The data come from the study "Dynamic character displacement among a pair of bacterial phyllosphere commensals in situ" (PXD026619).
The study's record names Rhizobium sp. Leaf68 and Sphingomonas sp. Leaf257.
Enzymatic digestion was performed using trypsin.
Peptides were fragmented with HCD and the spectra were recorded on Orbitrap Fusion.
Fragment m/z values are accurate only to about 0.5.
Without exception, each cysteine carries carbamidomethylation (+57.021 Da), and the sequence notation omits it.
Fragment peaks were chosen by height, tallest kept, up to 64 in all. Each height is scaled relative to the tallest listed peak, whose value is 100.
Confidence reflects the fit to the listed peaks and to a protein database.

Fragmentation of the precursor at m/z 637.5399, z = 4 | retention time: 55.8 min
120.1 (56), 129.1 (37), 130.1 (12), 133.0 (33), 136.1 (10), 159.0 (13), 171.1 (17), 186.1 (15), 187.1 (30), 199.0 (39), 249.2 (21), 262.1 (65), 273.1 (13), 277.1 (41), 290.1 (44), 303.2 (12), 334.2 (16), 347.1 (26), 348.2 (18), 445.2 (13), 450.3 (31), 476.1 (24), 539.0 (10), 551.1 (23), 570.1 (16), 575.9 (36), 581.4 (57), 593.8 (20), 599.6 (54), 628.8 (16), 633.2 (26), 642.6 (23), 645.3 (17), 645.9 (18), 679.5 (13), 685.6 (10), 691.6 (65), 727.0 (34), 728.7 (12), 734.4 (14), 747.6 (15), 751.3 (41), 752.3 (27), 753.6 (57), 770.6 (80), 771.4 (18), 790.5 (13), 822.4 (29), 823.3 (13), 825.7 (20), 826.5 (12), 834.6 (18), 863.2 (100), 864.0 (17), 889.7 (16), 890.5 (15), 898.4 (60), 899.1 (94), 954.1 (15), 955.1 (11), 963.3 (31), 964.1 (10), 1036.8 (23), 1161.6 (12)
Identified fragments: [(303.2, "y3+"), (450.3, "y4+"), (751.3, "y6+"), (822.4, "y7+"), (1161.6, "y10+"), (581.4, "y10++"), (645.3, "y11++"), (727.0, "y12++"), (770.6, "y13++"), (834.6, "y14++"), (863.2, "y15++"), (898.4, "y16++"), (963.3, "y17++"), (642.6, "y17+++"), (1036.8, "y18++"), (691.6, "y18+++"), (753.6, "y20+++"), (290.1, "b2+"), (347.1, "b3+"), (476.1, "b4+"), (899.1, "b16++"), (954.1, "y17-H2O++"), (133.0, "a1+"), (262.1, "a2+"), (575.9, "y15+++ or b15+++"), (599.6, "y16+++ or b16+++"), (790.5, "b14-H2O++ or y21-H2O+++"), (633.2, "prec-H2O++++"), (120.1, "imm(F)"), (136.1, "imm(Y)"), (159.0, "imm(W)")]
Best candidate: CEGEFEAGQSYKPNKADWFAGR
Certainty: secure, 99%
Alternatives: none close
PTMs: only the fixed ones
Elemental formula: C112H159N31O36S
Monoisotopic mass: 2546.1285 Da
Error: +0.8 ppm
Intensity explained: 67%
Protein: 2-oxoglutarate dehydrogenase E1 component (N4G62_02840, A0ABU5LM14)
Position in protein: 538-559